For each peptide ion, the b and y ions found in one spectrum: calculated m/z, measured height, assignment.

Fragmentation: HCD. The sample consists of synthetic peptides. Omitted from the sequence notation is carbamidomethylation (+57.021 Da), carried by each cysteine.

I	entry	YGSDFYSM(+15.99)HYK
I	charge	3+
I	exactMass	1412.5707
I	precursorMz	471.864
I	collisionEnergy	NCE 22
Product m/z	I	Annotation
147.113	2	y1
221.092	9	b2
310.176	3	y2
341.155	2	y5^2
422.687	4	y6^2
423.151	2	b4
447.235	2	y3
496.221	16	y7^2
552.708	1	b9^2
553.734	7	y8^2
570.219	4	b5
594.270	7	y4
597.250	31	y9^2
625.761	100	y10^2
681.302	10	y5
844.366	5	y6
991.434	1	y7

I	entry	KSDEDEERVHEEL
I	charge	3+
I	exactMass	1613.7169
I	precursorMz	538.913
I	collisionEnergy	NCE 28
Product m/z	I	Annotation
132.102	17	y1
261.145	4	y2
456.233	17	y7^2
495.212	100	b8^2
520.754	12	y8^2
527.246	21	y4
575.231	4	b5
613.276	21	b10^2
677.797	21	b11^2
700.302	8	y11^2
742.318	17	b12^2
743.818	42	y12^2

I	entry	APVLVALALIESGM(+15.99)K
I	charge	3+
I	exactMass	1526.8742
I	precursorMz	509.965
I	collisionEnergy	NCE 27
Product m/z	I	Annotation
147.113	5	y1
340.668	19	y6^2
351.170	12	y3
381.250	5	b4
397.210	6	y7^2
438.202	42	y4
480.318	14	b5
551.355	20	b6
567.244	100	y5
664.439	42	b7
680.328	81	y6
735.476	84	b8
793.412	20	y7
848.560	35	b9
864.450	13	y8

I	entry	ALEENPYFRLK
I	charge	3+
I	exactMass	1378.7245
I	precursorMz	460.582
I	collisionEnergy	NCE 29
Product m/z	I	Annotation
147.113	6	y1
185.128	28	b2
260.197	3	y2
412.245	38	y6^2
416.298	9	y3
469.266	30	y7^2
533.788	20	y8^2
557.257	3	b5
563.366	28	y4
598.309	100	y9^2
654.309	2	b6
654.851	29	y10^2
726.430	17	y5
823.482	76	y6
937.525	22	y7
1066.568	3	y8

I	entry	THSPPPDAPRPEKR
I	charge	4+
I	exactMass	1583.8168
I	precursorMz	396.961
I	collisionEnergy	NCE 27
Product m/z	I	Annotation
175.119	9	y1
212.103	1	b4^2
239.114	5	b2
260.629	3	b5^2
303.214	13	y2
326.146	7	b3
355.865	2	y9^3
388.216	2	y10^3
391.735	17	y6^2
423.199	17	b4
427.254	45	y7^2
484.767	48	y8^2
520.251	8	b5
529.309	3	y4
533.294	100	y9^2
581.820	5	y10^2

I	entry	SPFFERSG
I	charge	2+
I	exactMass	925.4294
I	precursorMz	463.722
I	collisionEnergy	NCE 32
Product m/z	I	Annotation
163.071	1	y2
185.092	20	b2
319.172	7	y3
332.160	5	b3
420.206	22	y7^2
448.215	24	y4
595.283	83	y5
742.352	100	y6
839.405	7	y7

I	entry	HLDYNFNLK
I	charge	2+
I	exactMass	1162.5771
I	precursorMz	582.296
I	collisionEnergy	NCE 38
Product m/z	I	Annotation
147.113	56	y1
251.150	100	b2
260.197	35	y2
322.145	1	b5^2
366.177	38	b3
374.240	29	y3
395.680	2	b6^2
521.308	18	y4
529.241	39	b4
635.351	9	y5
643.283	81	b5
790.352	41	b6
798.414	11	y6
904.395	23	b7
913.441	20	y7
1026.526	14	y8

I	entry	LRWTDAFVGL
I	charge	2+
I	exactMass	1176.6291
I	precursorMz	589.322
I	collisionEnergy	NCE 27
Product m/z	I	Annotation
132.102	14	y1
189.123	39	y2
288.192	10	y3
372.195	2	b6^2
445.730	9	b7^2
495.264	2	b8^2
523.775	1	b9^2
672.346	6	b5
743.383	26	b6
890.452	100	b7
989.520	56	b8
1046.542	19	b9
1064.552	2	y9

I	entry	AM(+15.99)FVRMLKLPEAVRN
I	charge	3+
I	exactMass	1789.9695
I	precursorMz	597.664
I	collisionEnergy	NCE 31
Product m/z	I	Annotation
133.061	7	y1
219.080	7	b2
311.163	2	b5^2
343.185	69	y6^2
366.148	3	b3
376.683	2	b6^2
388.230	2	y3
399.727	10	y7^2
459.267	13	y4
497.272	7	b8^2
553.814	35	b9^2
588.310	14	y5
602.341	2	b10^2
666.862	1	b11^2
685.363	100	y6
702.381	18	b12^2
752.358	4	b6
786.956	12	y13^2
798.447	11	y7
865.442	17	b7
926.542	2	y8
993.537	12	b8
1106.621	11	b9

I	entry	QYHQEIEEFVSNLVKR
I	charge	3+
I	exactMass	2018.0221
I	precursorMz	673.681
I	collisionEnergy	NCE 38
Product m/z	I	Annotation
175.119	33	y1
303.214	9	y2
315.208	2	y5^2
343.648	4	b5^2
358.724	6	y6^2
402.282	13	y3
408.259	4	y7^2
429.188	15	b3
464.712	3	b7^2
481.793	1	y8^2
515.366	14	y4
529.233	2	b8^2
557.247	4	b4
629.409	21	y5
667.377	3	y11^2
686.289	16	b5
716.441	100	y6
799.373	10	b6
815.510	37	y7
928.416	12	b7
962.578	21	y8
1057.458	13	b8
1091.621	9	y9
1204.527	3	b9
1220.663	6	y10

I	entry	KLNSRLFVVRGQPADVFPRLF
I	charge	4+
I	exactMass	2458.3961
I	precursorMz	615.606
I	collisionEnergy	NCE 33
Product m/z	I	Annotation
166.086	14	y1
242.186	3	b2
266.666	8	y4^2
279.170	1	y2
300.185	2	b5^2
340.200	5	y5^2
430.261	1	b7^2
435.271	2	y3
466.949	6	b12^3
499.300	4	b13^3
522.979	8	b14^3
529.329	1	b9^2
531.293	3	y9^2
532.324	58	y4
561.321	25	b15^3
594.344	2	b16^3
635.891	4	b11^2
679.393	22	y5
699.920	12	b12^2
702.065	5	y18^3
740.080	53	y19^3
751.417	3	y13^2
777.774	100	y20^3
778.461	96	y6
783.965	3	b14^2
800.952	3	y14^2
841.478	38	b15^2
874.486	2	y15^2
891.013	10	b16^2
893.488	12	y7
931.028	3	y16^2
964.525	3	y8
1061.578	3	y9

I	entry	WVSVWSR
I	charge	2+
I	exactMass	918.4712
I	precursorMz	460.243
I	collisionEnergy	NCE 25
Product m/z	I	Annotation
175.119	2	y1
262.151	3	y2
286.155	16	b2
373.187	3	b3
448.230	7	y3
547.299	9	y4
634.331	100	y5
733.399	17	y6

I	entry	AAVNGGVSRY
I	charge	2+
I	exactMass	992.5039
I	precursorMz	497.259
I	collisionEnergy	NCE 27
Product m/z	I	Annotation
143.081	20	b2
182.081	4	y1
242.150	16	b3
338.182	2	y2
356.193	5	b4
376.688	5	y7^2
413.214	2	b5
425.214	23	y3
426.222	14	y8^2
461.741	2	y9^2
524.283	9	y4
581.304	19	y5
638.326	61	y6
752.369	100	y7
812.437	2	b9
851.437	18	y8
922.474	2	y9